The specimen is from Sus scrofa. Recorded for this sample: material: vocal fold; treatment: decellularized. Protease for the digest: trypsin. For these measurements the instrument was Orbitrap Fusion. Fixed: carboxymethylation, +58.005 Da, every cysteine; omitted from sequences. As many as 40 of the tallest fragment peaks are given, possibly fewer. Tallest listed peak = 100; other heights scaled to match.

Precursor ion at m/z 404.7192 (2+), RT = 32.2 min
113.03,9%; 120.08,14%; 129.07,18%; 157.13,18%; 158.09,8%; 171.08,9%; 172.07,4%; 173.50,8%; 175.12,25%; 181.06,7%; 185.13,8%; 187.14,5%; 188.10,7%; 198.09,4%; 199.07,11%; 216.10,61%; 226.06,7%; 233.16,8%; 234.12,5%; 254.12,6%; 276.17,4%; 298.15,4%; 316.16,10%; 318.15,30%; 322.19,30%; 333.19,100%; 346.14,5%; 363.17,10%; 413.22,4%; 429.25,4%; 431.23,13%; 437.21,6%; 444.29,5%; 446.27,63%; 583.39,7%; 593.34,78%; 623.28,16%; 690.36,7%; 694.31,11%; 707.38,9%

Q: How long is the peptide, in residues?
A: 7 residues long.

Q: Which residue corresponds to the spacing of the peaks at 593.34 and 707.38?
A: The difference is 114.04, which corresponds to asparagine (N), residue mass 114.04.

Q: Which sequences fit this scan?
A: TNFLGTR [99%]

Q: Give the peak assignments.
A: imm. F = 120.08, y1-NH3 = 158.09, y1 = 175.12, a2 = 188.10, b2-H2O = 198.09, b2-NH3 = 199.07, b2 = 216.10, y2 = 276.17, y3-NH3 = 316.16, y3 = 333.19, b3-NH3 = 346.14, b3 = 363.17, y4-NH3 = 429.25, y4 = 446.27, y5 = 593.34, y6-NH3 = 690.36, y6 = 707.38

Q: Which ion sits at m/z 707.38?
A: What appears at m/z 707.38 is y6, namely the last 6 residues (NFLGTR), charge 1+.

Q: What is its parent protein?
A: Carbonyl reductase (NADPH) (A0A481BPQ4), residues 113 to 119; number of other genes with the same peptide: 17.

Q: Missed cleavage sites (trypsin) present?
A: Zero.

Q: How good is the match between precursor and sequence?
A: Expected m/z 404.7192; deviation -0.1 ppm.